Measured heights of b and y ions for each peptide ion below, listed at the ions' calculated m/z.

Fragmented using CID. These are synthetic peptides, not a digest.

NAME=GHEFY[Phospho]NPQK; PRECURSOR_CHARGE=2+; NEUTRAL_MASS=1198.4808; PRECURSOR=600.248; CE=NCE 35
Product m/z	Abund	Annotation
876.37	100	y6
195.09	48	b2
324.13	40	b3
828.27	32	b6
729.30	31	y5
1005.41	28	y7
1053.38	27	b8
372.22	20	y3
471.20	13	b4
486.27	13	y4
571.74	13	y8++
714.23	12	b5
527.19	3	b8++
925.32	3	b7
463.17	2	b7++
275.17	1	y2
$$$$

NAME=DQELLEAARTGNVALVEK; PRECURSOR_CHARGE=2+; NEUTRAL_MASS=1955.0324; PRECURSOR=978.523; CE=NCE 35
Product m/z	Abund	Annotation
921.01	100	y17++
1680.89	30	b16
1397.70	25	b13
1468.74	24	b14
1581.82	24	b15
1026.52	22	b9
1228.70	22	y12
734.87	17	b14++
792.46	17	y15++
559.34	14	y5
1357.74	14	y13
488.31	12	y4
375.22	11	y3
930.53	11	y9
1298.63	11	b12
699.35	10	b13++
870.42	10	b8
1086.63	10	y10
1157.66	10	y11
1470.83	10	y14
1809.93	10	b17
791.42	9	b15++
373.14	8	b3
486.22	8	b4
599.30	8	b5
829.48	8	y8
799.38	7	b7
856.98	7	y16++
1127.57	7	b10
728.35	6	b6
735.92	6	y14++
840.95	6	b16++
614.85	5	y12++
658.41	4	y6
905.47	4	b17++
1583.91	4	y15
513.76	3	b9++
679.38	3	y13++
772.46	3	y7
1184.59	3	b11
276.16	2	y2
564.29	2	b10++
592.80	2	b11++
649.82	2	b12++
$$$$

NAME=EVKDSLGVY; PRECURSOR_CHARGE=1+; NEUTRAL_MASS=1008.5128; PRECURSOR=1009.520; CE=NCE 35
Product m/z	Abund	Annotation
828.45	100	b8
781.41	24	y7
672.36	22	b6
472.24	18	b4
880.48	12	y8
729.38	8	b7
357.21	5	b3
559.27	4	b5
$$$$

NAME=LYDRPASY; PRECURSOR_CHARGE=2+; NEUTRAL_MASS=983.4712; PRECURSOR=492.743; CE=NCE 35
Product m/z	Abund	Annotation
708.33	100	y6
803.40	26	b7
277.15	23	b2
716.37	16	b6
548.28	15	b4
402.21	13	b7++
437.20	13	y4
871.39	13	y7
182.08	12	y1
269.11	11	y2
593.30	10	y5
392.18	8	b3
436.20	2	y7++
$$$$

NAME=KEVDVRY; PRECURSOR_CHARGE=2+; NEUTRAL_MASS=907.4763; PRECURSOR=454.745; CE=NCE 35
Product m/z	Abund	Annotation
437.25	100	y3
780.39	47	y6
472.24	44	b4
651.35	30	y5
552.28	11	y4
364.21	4	b6++
258.14	3	b2
338.18	3	y2
357.21	3	b3
571.31	2	b5
$$$$

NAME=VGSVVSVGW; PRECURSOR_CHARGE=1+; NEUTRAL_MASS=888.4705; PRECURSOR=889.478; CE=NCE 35
Product m/z	Abund	Annotation
628.37	100	b7
685.39	62	b8
529.30	56	b6
442.27	47	b5
448.22	44	y4
547.29	41	y5
343.20	28	b4
262.12	9	y2
361.19	6	y3
646.36	6	y6
733.39	6	y7
$$$$

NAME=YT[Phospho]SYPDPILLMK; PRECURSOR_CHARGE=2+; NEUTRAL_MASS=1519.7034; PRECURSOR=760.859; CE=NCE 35
Product m/z	Abund	Annotation
926.54	100	y8
595.18	21	b4
714.46	16	y6
1176.63	11	y10
1089.60	8	y9
504.32	7	y4
617.41	7	y5
345.08	5	b2
588.82	5	y10++
432.12	4	b3
807.26	4	b6
391.24	3	y3
1017.40	3	b8
278.15	2	y2
415.25	2	y7++
679.33	2	y11++
692.23	2	b5
829.49	2	y7
1130.48	2	b9
545.30	1	y9++
1243.56	1	b10
1357.65	1	y11
$$$$

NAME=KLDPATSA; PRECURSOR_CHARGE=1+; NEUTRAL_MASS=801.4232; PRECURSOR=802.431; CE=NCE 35
Product m/z	Abund	Annotation
446.22	100	y5
626.35	29	b6
713.38	29	b7
357.21	27	b3
525.30	14	b5
561.25	12	y6
454.27	7	b4
278.13	6	y3
674.34	3	y7
242.19	2	b2
349.17	2	y4
$$$$

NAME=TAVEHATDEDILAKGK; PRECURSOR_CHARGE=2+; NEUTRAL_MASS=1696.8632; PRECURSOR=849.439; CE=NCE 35
Product m/z	Abund	Annotation
1089.58	100	y10
1160.62	93	y11
649.34	83	y12++
1366.65	73	b13
1069.44	66	b10
763.40	61	y14++
825.37	56	b8
1295.61	56	b12
873.50	54	y8
629.43	49	y6
1182.53	46	b11
1297.67	46	y12
609.30	44	b6
776.39	39	b15++
713.86	37	y13++
744.46	32	y7
988.53	32	y9
516.35	29	y5
538.26	24	b5
1494.74	24	b14
954.42	22	b9
403.27	20	y4
710.35	20	b7
332.23	17	y3
648.31	15	b12++
591.77	12	b11++
683.83	12	b13++
798.92	12	y15++
535.23	10	b10++
580.81	10	y11++
747.88	10	b14++
1426.72	10	y13
401.20	5	b4
437.26	5	y8++
477.71	5	b9++
545.29	5	y10++
1551.76	5	b15
272.16	2	b3
413.19	2	b8++
494.77	2	y9++
$$$$

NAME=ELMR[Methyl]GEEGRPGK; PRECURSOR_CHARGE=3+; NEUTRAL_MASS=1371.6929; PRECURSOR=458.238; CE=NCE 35
Product m/z	Abund	Annotation
565.79	100	y10++
257.66	70	y5++
322.18	52	y6++
430.20	39	b7++
514.31	39	y5
613.80	38	b11++
415.21	30	y8++
643.35	27	y6
500.27	18	y9++
301.19	17	y3
536.76	12	b9++
730.36	12	b6
386.70	9	y7++
243.13	7	b2
365.68	7	b6++
147.11	6	y1
374.17	6	b3
859.40	6	b7
544.29	5	b4
585.29	5	b10++
204.13	4	y2
601.31	4	b5
272.65	3	b4++
229.15	2	y4++
829.42	2	y8
772.39	1	y7
$$$$

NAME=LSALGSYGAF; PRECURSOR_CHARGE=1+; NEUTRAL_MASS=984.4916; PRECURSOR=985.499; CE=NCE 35
Product m/z	Abund	Annotation
820.42	100	b9
785.38	56	y8
714.35	52	y7
692.36	33	b7
601.26	20	y6
749.38	17	b8
529.30	15	b6
544.24	11	y5
442.27	6	b5
457.21	4	y4
872.41	4	y9
$$$$

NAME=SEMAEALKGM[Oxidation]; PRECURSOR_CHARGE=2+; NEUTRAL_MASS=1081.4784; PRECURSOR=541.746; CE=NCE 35
Product m/z	Abund	Annotation
351.17	100	y3
664.33	86	y6
464.25	78	y4
735.37	74	y7
732.32	68	b7
433.71	62	y8++
866.41	56	y8
535.29	45	y5
217.08	39	b2
419.16	36	b4
619.24	34	b6
348.12	33	b3
223.07	26	y2
860.42	26	b8
917.44	10	b9
548.20	8	b5
332.67	6	y6++
166.05	4	y1
459.22	3	b9++
498.23	2	y9++
$$$$

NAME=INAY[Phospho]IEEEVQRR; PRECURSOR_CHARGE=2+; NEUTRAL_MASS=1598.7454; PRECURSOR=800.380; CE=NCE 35
Product m/z	Abund	Annotation
687.39	100	y5
743.84	77	y11++
686.82	72	y10++
529.78	69	y8++
558.35	52	y4
542.20	47	b4
816.43	44	y6
945.47	37	y7
1425.64	37	b11
651.30	35	y9++
784.33	32	b6
459.28	25	y3
1042.41	25	b8
655.29	23	b5
913.37	22	b7
473.24	19	y7++
1058.56	17	y8
408.72	16	y6++
1372.63	13	y10
299.17	11	b3
1141.48	11	b9
1301.59	11	y9
331.22	9	y2
713.32	6	b11++
1269.54	4	b10
228.13	3	b2
$$$$